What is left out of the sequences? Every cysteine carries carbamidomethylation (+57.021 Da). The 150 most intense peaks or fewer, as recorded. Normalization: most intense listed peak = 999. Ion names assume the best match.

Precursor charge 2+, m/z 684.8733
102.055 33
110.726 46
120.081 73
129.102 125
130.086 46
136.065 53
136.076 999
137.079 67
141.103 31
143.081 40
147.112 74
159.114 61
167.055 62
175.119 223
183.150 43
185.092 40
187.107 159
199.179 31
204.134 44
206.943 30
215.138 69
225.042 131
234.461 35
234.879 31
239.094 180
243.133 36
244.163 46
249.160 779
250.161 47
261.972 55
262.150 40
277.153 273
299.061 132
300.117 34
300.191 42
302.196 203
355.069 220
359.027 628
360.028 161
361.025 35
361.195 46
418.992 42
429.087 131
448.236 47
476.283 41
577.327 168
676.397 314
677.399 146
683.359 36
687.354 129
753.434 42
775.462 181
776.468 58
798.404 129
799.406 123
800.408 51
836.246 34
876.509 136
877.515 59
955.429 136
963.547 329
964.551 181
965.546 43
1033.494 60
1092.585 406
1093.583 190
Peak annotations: 102.055 (Imm-E), 136.076 (Imm-Y), 137.079 (Imm-Y 13C), 175.119 (y1+), 215.138 (TL internal), 243.133 (LE internal), 249.160 (a2+), 250.161 (a2+ 13C), 262.150 (y2+), 277.153 (b2+), 300.191 (TVV internal), 476.283 (y4+), 577.327 (y5+), 676.397 (y6+), 677.399 (y6+ 13C), 775.462 (y7+), 776.468 (y7+ 13C), 876.509 (y8+), 877.515 (y8+ 13C), 963.547 (y9+), 964.551 (y9+ 13C), 965.546 (y9+ 13C2), 1092.585 (y10+), 1093.583 (y10+ 13C)
Matches:
1) YLESTVVTTLSR, probability 99%
Modified residues: none; Calculated mass: 1367.7296 Da; Share of listed intensity explained: 56%; Backbone bonds with an ion: 9 of 11; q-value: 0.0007; Protein match: Clp R domain-containing protein (PHATRDRAFT_51134, B7G704); Protein positions: 831-842; Taxon: Phaeodactylum tricornutum; Residues whose order the peaks leave open: Y1-L2, T9-L10

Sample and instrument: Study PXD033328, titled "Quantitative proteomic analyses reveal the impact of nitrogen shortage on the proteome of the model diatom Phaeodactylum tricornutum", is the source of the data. The sample comes from Phaeodactylum tricornutum. Conditions of this sample: strain: Pt1 CCMP2561; material: cells; time: 7 days. Proteolysis: trypsin. Data were collected with HCD fragmentation on Q Exactive HF.